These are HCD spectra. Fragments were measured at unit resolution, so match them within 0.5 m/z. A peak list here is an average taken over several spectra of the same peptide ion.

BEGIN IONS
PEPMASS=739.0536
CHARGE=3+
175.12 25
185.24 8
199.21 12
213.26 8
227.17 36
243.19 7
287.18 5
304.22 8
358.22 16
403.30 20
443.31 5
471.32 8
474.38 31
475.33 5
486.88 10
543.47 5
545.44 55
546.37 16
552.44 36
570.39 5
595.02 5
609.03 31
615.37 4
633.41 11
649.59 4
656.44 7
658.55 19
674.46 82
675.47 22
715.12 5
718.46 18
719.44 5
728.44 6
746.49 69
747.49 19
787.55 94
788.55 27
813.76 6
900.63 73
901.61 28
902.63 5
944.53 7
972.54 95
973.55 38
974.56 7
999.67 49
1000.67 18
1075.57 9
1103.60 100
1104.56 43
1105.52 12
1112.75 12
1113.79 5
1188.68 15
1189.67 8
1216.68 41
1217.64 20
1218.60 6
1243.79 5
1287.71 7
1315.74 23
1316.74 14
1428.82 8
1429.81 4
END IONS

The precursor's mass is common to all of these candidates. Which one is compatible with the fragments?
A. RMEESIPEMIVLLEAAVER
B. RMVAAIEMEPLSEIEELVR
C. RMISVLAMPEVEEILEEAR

Candidate A.

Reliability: secure, 99%
Ion assignments: 1103.60 (b9), 972.54 (b8), 787.55 (y7), 674.46 (y6), 900.63 (y8), 746.49 (b6), 545.44 (y5), 999.67 (y9), 1104.56 (b9 13C), 1216.68 (b10), 973.55 (b8 13C), 552.44 (b9²⁺), 474.38 (y4), 609.03 (b10²⁺), 901.61 (y8 13C), 788.55 (y7 13C), 175.12 (y1), 1315.74 (b11), 675.47 (y6 13C), 403.30 (y3), 1217.64 (b10 13C), 747.49 (b6 13C), 658.55 (b11²⁺), 1000.67 (y9 13C), 718.46 (a6), 1188.68 (a10), 1316.74 (b11 13C), 1112.75 (y10), 633.41 (b5), 486.88 (b8²⁺), 1075.57 (a9), 304.22 (y2), 1428.82 (b12), 656.44 (y6-H2O), 944.53 (a8), 728.44 (b6-H2O), 287.18 (y2-NH3), 1113.79 (y10 13C), 715.12 (b12²⁺), 1243.79 (y11), 475.33 (y4 13C), 543.47 (b9-H2O²⁺), 649.59 (b11-H2O²⁺), 1429.81 (b12 13C), 615.37 (b5-H2O)